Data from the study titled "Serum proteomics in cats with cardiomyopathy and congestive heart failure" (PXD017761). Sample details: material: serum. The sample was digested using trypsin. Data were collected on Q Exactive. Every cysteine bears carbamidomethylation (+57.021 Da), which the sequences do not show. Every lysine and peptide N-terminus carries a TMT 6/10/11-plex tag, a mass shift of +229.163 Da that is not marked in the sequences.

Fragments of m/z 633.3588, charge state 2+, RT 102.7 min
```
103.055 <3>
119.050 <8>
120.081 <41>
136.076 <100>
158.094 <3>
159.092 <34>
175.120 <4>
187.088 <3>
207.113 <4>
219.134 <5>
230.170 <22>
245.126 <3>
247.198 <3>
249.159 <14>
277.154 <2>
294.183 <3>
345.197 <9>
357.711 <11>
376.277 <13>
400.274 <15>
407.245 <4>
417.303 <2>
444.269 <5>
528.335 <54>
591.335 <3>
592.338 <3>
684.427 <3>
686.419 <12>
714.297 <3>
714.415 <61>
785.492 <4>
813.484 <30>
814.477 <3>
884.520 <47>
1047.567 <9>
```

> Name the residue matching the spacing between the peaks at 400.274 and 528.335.
Here the gap is 128.061, a match for glutamine (Q) with its residue mass of 128.059.

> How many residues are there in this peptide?
9 residues in total.

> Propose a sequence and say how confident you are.
1) GLQWVAYIS (high, 99%)

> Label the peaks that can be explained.
136.076 [Y immonium], 159.092 [W immonium], 219.134 [y2], 230.170 [intact tag], 249.159 [YI-CO internal], 277.154 [YI internal], 400.274 [b2], 528.335 [b3], 686.419 [a4], 714.415 [b4], 785.492 [a5], 813.484 [b5], 884.520 [b6]

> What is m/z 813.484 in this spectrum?
m/z 813.484, ion b5, the first 5 residues (GLQWV), charge 1+.

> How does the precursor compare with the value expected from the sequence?
Calc. m/z 633.3582, error +0.9 ppm.